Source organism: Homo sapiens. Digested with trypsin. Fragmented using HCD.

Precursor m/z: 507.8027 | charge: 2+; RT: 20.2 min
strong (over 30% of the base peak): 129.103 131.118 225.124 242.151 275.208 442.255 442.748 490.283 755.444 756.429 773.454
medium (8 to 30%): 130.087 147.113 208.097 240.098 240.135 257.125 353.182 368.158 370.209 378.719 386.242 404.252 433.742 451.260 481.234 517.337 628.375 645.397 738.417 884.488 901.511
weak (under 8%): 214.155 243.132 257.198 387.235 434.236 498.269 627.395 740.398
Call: LQQQLEKK [99%]
PTMs: none | Theoretical neutral mass: 1013.5869 Da | Precursor error: +3.8 ppm | Share of listed intensity explained: 80% | Cleavages seen: 7 of 7 | Species: Homo sapiens | Order taken from the database: none
Labelled peaks: 147.113 y(1); 275.208 y(2); 404.252 y(3); 517.337 y(4); 645.397 y(5); 773.454 y(6); 901.511 y(7); 451.260 y(7)++; 242.151 b(2); 370.209 b(3); 498.269 b(4); 740.398 b(6); 129.103 y(1)-H2O; 130.087 y(1)-NH3; 257.198 y(2)-H2O; 386.242 y(3)-H2O; 628.375 y(5)-NH3; 755.444 y(6)-H2O; 756.429 y(6)-NH3; 378.719 y(6)-NH3++; 884.488 y(7)-NH3; 442.255 y(7)-H2O++; 442.748 y(7)-NH3++; 225.124 b(2)-NH3; 353.182 b(3)-NH3; 214.155 a(2); 243.132 int(LE); 257.125 int(QQ)